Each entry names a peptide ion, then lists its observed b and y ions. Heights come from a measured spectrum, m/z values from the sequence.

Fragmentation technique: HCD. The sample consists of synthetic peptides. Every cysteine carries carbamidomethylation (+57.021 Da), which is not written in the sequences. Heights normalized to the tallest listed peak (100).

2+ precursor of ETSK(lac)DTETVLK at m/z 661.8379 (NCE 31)
147.1128 47 y1
231.0975 18 b2
260.1969 45 y2
317.1400 7 b5++
318.1296 1 b3
359.2653 19 y3
432.1851 1 b7++
460.3130 22 y4
482.7089 1 b8++
503.2768 25 y8++
518.2457 9 b4
546.7928 8 y9++
589.3555 27 y5
597.3167 2 y10++
633.2726 3 b5
690.4033 27 y6
734.3203 1 b6
805.4302 100 y7
863.3629 2 b7
1005.5463 23 y8
1092.5782 21 y9

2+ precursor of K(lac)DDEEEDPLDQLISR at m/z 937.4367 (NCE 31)
175.1190 27 y1
262.1510 43 y2
316.1503 37 b2
375.2350 18 y3
431.1772 34 b3
488.3191 16 y4
560.2198 18 b4
616.3777 26 y5
689.2625 5 b5
731.4046 17 y6
818.3051 5 b6
837.3787 1 y14++
844.4887 2 y7
933.3320 8 b7
941.5414 100 y8
1056.5684 28 y9
1143.4688 1 b9
1185.6110 29 y10
1258.4957 1 b10
1314.6536 22 y11
1443.6962 7 y12
1499.6384 1 b12
1558.7231 7 y13
1612.7224 1 b13
1673.7501 4 y14

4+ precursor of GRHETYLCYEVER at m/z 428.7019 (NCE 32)
175.1190 59 y1
240.6193 2 b4++
291.1432 19 b5++
304.1616 30 y2
351.1888 5 b3
372.6748 22 b6++
403.2299 100 y3
437.1925 2 b10+++
500.2259 1 y11+++
509.2322 24 b8++
513.2295 1 b12+++
532.2725 49 y4
590.7639 9 b9++
655.2852 6 b10++
695.3359 14 y5
744.3423 33 b6
857.4265 37 b7
1017.4571 4 b8

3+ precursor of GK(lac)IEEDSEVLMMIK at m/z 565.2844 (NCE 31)
147.1128 100 y1
258.1448 38 b2
260.1969 19 y2
315.1607 7 b5++
318.1846 11 y5++
371.2289 42 b3
391.2374 10 y3
500.2715 39 b4
522.2778 44 y4
635.3619 65 y5
734.4303 21 y6
744.3410 30 b6
960.4156 40 b8
1059.4840 11 b9

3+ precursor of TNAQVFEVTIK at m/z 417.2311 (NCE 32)
147.1128 54 y1
260.1969 29 y2
287.1350 4 b3
295.1814 5 y5++
361.2445 1 y3
368.7156 4 y6++
415.1936 2 b4
418.2498 35 y7++
460.3130 1 y4
514.2620 42 b5
589.3555 100 y5
661.3304 16 b6
736.4240 31 y6
790.3730 1 b7
990.4891 4 b9

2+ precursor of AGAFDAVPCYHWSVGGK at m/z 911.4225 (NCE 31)
129.0659 15 b2
147.1128 29 y1
200.1030 22 b3
204.1343 4 y2
261.1557 31 y3
347.1714 12 b4
360.2242 8 y4
447.2562 14 y5
462.1983 39 b5
467.2325 4 y8++
533.2354 32 b6
595.7742 15 y10++
632.3038 26 b7
633.3355 27 y6
645.3084 6 y11++
738.3405 3 y13++
770.3944 17 y7
809.8590 3 b15++
933.4577 7 y8
1052.4506 2 b10
1093.4884 3 y9
1190.5411 100 y10
1289.6095 11 y11
1475.6736 7 y13

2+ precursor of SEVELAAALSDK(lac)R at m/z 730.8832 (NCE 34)
175.1190 14 y1
217.0819 63 b2
316.1503 32 b3
375.2350 72 y2
445.1929 24 b4
490.2620 11 y3
508.7904 1 y9++
558.2770 5 b5
577.2940 35 y4
629.3141 6 b6
690.3781 41 y5
700.3512 6 b7
761.4152 66 y6
771.3883 4 b8
832.4523 99 y7
903.4894 100 y8
1016.5735 50 y9
1145.6161 37 y10
1244.6844 9 y11

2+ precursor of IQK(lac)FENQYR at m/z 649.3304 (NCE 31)
175.1190 16 y1
242.1499 36 b2
338.1823 10 y2
355.1668 1 y5++
428.7010 1 y6++
442.2660 25 b3
466.2408 4 y3
480.7429 1 b7++
528.7591 8 y7++
580.2838 24 y4
589.3344 1 b4
592.7884 5 y8++
709.3264 31 y5
718.3770 1 b5
856.3948 75 y6
1056.5109 100 y7
1184.5695 5 y8

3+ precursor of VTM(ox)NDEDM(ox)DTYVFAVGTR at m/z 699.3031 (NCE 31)
175.1190 62 y1
201.1234 48 b2
333.1881 25 y3
348.1588 26 b3
432.2565 30 y4
503.2936 22 y5
650.3621 100 y6
706.2712 4 b6
749.4304 42 y7
821.2982 3 b7
912.4938 21 y8
948.3929 1 y16++
968.3336 2 b8
1013.5414 2 y9
1083.3605 12 b9
1128.5684 3 y10
1390.6307 1 y12

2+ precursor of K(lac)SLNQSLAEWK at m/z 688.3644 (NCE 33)
147.1128 65 y1
288.1554 60 b2
333.1921 75 y2
367.1976 10 y6++
401.2395 39 b3
462.2347 27 y3
515.2824 15 b4
533.2719 52 y4
643.3409 13 b5
646.3559 22 y5
730.3730 5 b6
733.3879 54 y6
843.4570 11 b7
861.4465 24 y7
975.4894 78 y8
1043.5367 6 b9
1088.5735 72 y9
1175.6055 100 y10

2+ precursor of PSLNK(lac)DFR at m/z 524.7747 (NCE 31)
175.1190 88 y1
185.0921 74 b2
298.1761 10 b3
319.1689 6 y4++
322.1874 100 y2
412.2191 96 b4
432.7323 38 y6++
437.2143 24 y3
437.7189 1 b7++
476.2484 7 y7++
612.3351 14 b5
637.3304 16 y4
751.3734 46 y5
864.4574 35 y6
951.4894 72 y7

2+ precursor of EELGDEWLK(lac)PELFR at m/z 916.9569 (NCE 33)
175.1190 11 y1
259.0925 25 b2
322.1874 5 y2
372.1765 3 b3
429.1980 1 b4
435.2714 11 y3
544.2249 3 b5
564.3140 3 y4
645.3481 3 y9++
661.3668 100 y5
673.2675 1 b6
859.3469 4 b7
861.4828 52 y6
972.4309 2 b8
974.5670 43 y7
1160.6462 32 y8
1172.5470 1 b9
1289.6888 15 y9
1404.7158 10 y10
1461.7373 21 y11
1574.8213 4 y12

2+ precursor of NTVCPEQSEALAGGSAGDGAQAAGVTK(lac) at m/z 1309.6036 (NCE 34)
216.0979 10 b2
315.1663 49 b3
631.3046 9 y14++
959.4611 9 y21++
1152.5240 9 y24++
1261.6019 100 y14
1573.7816 17 y18